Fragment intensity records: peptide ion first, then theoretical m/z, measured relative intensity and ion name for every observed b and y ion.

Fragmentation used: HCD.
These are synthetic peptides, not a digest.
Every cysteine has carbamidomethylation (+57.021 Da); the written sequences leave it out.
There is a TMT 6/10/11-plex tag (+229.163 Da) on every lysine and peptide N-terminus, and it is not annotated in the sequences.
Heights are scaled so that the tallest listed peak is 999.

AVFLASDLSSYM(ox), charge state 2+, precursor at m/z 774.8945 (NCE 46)
(166.053,839) = y1
(301.207,579) = b1
(329.117,220) = y2
(400.276,699) = b2
(547.344,999) = b3
(660.428,559) = b4
(731.465,240) = b5
(818.497,60) = b6
(933.524,280) = b7

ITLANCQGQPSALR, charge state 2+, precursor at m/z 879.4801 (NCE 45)
(175.119,949) = y1
(288.203,100) = y2
(343.254,999) = b1
(359.240,60) = y3
(444.302,879) = b2
(543.325,390) = y5
(557.386,529) = b3
(628.423,480) = b4
(728.405,170) = y7
(742.466,290) = b5
(856.464,90) = y8
(902.497,110) = b6
(1016.494,80) = y9
(1030.555,60) = b7
(1087.577,40) = b8
(1130.537,90) = y10
(1201.574,90) = y11
(1415.706,60) = y13

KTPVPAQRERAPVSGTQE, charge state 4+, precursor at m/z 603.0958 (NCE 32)
(148.060,550) = y1
(276.119,306) = y2
(294.218,550) = b1++
(344.742,999) = b2++
(377.167,82) = y3
(442.802,612) = b4++
(446.287,347) = b8+++
(489.301,245) = b9+++
(526.847,82) = b6++
(541.335,449) = b10+++
(565.014,265) = b11+++
(630.388,163) = b13+++
(659.398,61) = b14+++
(678.406,265) = b15+++
(712.088,632) = b16+++
(717.341,122) = y7
(754.774,489) = b17+++
(763.390,326) = y14++
(861.450,550) = y16++
(911.974,285) = y17++

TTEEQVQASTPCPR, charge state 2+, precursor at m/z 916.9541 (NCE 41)
(175.119,202) = y1
(272.172,363) = y2
(331.218,404) = b1
(432.202,40) = y3
(432.266,222) = b2
(529.255,515) = y4
(561.308,515) = b3
(630.303,121) = y5
(690.351,646) = b4
(717.335,141) = y6
(788.372,212) = y7
(818.409,999) = b5
(916.431,272) = y8
(917.478,636) = b6
(1015.499,192) = y9
(1045.536,272) = b7
(1116.573,131) = b8
(1143.557,222) = y10
(1203.605,71) = b9
(1272.600,161) = y11
(1304.653,10) = b10
(1401.643,71) = y12
(1502.690,111) = y13

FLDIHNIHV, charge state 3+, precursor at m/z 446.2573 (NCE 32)
(118.086,60) = y1
(255.145,200) = y2
(310.169,370) = y5++
(366.711,170) = y6++
(368.229,40) = y3
(377.239,130) = b1
(428.250,280) = b5++
(482.272,120) = y4
(485.271,599) = b6++
(490.323,100) = b2
(541.813,100) = b7++
(605.350,999) = b3
(610.343,10) = b8++
(619.331,110) = y5
(718.434,230) = b4
(855.493,20) = b5
(969.536,20) = b6
(1082.620,20) = b7

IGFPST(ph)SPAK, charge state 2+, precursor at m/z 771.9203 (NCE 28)
(343.254,430) = b1
(376.276,330) = y1
(400.276,210) = b2
(447.313,20) = y2
(498.752,40) = y7++
(544.366,480) = y3
(547.344,919) = b3
(631.398,999) = y4
(644.397,50) = b4
(731.429,899) = b5
(912.443,30) = b6
(996.496,240) = y7
(1200.586,70) = y9

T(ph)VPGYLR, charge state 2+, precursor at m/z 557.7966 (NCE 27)
(175.119,529) = y1
(288.203,80) = y2
(411.184,649) = b1
(510.253,330) = b2
(605.341,999) = y5
(664.327,70) = b4
(704.409,709) = y6
(827.390,230) = b5
(940.474,230) = b6

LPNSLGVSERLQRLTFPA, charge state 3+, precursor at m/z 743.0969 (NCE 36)
(187.108,533) = y2
(334.176,67) = y3
(343.254,599) = b1
(551.330,133) = y9++
(641.382,133) = b4
(737.412,333) = y13++
(811.488,133) = b6
(832.468,133) = y7
(943.018,999) = y17++

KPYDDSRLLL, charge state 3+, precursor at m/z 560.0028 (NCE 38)
(132.102,109) = y1
(245.186,65) = y2
(294.218,608) = b1++
(358.270,22) = y3
(424.276,65) = b3++
(481.789,391) = b4++
(514.371,22) = y4
(539.303,999) = b5++
(546.290,43) = y9++
(582.819,109) = b6++
(587.428,130) = b1
(601.403,782) = y5
(716.430,217) = y6
(717.411,65) = b8++
(831.457,195) = y7
(994.520,65) = y8
(1091.573,434) = y9